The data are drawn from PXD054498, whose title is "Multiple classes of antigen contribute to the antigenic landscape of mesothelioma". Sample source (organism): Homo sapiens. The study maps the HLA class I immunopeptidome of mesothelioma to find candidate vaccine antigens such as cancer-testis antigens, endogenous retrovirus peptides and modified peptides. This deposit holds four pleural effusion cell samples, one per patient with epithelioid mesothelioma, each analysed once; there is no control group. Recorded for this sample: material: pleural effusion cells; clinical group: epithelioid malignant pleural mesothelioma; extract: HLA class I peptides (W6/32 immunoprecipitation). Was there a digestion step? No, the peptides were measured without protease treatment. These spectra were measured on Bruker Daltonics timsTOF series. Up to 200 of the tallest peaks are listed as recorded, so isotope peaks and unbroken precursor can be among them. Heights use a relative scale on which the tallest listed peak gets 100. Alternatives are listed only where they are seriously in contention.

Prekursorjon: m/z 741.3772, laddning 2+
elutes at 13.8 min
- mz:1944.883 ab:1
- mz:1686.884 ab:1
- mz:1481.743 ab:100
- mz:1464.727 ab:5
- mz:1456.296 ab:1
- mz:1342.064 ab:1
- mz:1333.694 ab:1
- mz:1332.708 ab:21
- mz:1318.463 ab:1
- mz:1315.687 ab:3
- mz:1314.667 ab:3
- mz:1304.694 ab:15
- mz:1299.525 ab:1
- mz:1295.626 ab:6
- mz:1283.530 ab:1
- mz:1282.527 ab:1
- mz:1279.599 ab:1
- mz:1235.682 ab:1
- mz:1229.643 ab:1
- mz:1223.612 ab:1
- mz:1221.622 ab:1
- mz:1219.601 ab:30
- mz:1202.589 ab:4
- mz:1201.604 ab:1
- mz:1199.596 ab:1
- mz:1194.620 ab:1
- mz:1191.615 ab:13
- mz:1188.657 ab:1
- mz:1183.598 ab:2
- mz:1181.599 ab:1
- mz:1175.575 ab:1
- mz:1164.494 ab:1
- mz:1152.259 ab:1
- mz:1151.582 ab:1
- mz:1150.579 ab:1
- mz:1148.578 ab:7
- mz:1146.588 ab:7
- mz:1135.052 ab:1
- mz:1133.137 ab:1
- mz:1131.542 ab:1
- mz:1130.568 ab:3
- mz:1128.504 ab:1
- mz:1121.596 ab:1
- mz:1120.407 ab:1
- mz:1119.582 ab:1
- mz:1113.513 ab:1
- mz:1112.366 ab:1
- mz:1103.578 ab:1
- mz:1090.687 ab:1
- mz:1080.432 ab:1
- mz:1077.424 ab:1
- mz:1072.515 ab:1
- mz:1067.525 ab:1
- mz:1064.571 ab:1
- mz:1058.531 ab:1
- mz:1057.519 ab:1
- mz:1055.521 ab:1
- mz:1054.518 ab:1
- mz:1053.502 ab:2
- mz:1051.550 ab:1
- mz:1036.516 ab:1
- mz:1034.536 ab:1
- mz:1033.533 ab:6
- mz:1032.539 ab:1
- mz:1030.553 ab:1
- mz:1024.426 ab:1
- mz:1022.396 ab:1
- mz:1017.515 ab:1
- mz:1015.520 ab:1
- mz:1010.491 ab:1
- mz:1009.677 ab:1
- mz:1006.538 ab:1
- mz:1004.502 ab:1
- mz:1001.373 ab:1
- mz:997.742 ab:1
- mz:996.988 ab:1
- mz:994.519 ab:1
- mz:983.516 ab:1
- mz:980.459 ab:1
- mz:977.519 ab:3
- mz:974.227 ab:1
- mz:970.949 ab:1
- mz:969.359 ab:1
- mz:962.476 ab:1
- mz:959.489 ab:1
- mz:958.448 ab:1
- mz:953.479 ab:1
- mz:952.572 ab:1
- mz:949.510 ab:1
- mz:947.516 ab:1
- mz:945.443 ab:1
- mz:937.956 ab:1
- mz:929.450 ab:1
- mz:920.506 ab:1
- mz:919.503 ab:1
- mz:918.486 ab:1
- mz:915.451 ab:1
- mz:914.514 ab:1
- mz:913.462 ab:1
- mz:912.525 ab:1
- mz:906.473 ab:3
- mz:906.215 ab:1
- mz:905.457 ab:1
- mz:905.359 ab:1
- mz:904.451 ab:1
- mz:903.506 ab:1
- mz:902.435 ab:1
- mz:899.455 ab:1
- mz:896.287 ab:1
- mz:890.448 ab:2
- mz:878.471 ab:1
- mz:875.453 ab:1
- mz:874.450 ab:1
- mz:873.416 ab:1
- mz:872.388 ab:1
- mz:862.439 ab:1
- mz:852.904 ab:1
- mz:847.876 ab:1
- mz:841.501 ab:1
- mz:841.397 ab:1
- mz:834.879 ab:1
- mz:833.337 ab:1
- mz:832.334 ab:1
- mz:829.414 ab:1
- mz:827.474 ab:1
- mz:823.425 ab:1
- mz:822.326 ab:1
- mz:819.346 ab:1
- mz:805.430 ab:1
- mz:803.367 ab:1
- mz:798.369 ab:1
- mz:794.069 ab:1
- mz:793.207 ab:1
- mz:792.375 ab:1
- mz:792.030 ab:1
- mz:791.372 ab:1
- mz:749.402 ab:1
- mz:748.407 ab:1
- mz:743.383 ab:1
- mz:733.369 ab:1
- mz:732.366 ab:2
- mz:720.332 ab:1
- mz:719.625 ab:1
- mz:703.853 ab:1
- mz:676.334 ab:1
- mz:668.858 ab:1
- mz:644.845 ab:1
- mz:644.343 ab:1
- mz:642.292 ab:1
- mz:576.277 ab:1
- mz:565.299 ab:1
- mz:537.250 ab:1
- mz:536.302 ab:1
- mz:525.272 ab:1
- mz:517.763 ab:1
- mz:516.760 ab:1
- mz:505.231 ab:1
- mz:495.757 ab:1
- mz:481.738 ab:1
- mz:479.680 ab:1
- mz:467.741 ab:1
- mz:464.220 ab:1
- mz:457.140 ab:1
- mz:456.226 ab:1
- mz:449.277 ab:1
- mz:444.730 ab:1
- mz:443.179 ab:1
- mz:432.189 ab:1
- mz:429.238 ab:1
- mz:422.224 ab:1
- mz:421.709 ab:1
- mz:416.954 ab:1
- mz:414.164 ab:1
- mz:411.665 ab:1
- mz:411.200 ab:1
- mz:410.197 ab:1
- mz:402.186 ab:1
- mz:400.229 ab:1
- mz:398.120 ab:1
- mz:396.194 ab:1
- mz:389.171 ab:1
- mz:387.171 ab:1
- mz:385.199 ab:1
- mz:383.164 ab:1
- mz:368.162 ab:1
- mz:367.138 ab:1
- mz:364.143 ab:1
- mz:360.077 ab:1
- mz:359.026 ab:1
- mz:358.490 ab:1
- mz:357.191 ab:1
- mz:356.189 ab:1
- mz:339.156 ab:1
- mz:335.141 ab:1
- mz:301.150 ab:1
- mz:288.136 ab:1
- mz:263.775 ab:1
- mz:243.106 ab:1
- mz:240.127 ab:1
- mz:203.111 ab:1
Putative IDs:
1) SVNKYRGTAGNALM (confidence 0.99)
Modified residues: none
Formula: C62H104N20O20S
Bond coverage: 11 of 13
Source protein: Fibrinogen beta chain (FGB, P02675)
Protein's organism: Homo sapiens
Order not shown by the fragments: S1-V2, G10-N11
Annotation:
243.106: AGN internal
301.150: b3
356.189: GNAL internal
357.191: GNAL internal isotope
429.238: b4
444.730: b8-H2O^2+
505.231: y5
576.277: y6
732.366: prec-H2O^2+
748.407: b6
805.430: b7
873.416: y9-NH3
878.471: a8
890.448: y9
906.473: b8
949.510: a9
959.489: b9-H2O
977.519: b9
1017.515: b10-NH3
1036.516: y10-NH3
1053.502: y10
1054.518: y10 isotope
1055.521: y10 2nd isotope
1130.568: b11-H2O
1131.542: b11-NH3
1148.578: b11
1181.599: y11
1191.615: a12
1201.604: b12-H2O
1202.589: b12-NH3
1219.601: b12
1295.626: y12
1304.694: a13
1314.667: b13-H2O
1315.687: b13-NH3
1332.708: b13
1333.694: b13 isotope
1481.743: prec